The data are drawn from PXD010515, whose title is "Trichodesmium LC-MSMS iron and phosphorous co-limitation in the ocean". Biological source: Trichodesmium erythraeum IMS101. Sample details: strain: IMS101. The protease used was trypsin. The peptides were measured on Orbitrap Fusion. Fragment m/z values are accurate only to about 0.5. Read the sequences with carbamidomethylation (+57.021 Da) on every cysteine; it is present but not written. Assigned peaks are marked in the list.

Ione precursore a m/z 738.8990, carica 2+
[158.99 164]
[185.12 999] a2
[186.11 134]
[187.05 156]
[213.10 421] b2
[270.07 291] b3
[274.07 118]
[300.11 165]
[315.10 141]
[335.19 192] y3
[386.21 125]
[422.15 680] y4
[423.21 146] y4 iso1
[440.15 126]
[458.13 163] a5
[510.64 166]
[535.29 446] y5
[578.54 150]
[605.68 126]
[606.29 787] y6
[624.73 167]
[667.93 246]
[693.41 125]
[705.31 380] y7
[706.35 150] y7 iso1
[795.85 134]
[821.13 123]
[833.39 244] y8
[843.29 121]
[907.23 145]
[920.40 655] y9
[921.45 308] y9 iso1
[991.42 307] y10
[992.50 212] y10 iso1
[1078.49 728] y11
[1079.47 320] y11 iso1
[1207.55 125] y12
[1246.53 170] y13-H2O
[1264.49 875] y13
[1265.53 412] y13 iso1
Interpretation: VLGESASQVAISSTK [99%]
Formula: C62H109N17O24
Monoisotopic mass: 1475.7831 Da
Mass error: +0.2 ppm
Matched intensity: 77%
From protein: 3-oxoacyl-[acyl-carrier-protein] synthase 2 (Tery_0451, Q119B4)
Protein's organism: Trichodesmium erythraeum
Measured neutral mass: 1475.783 Da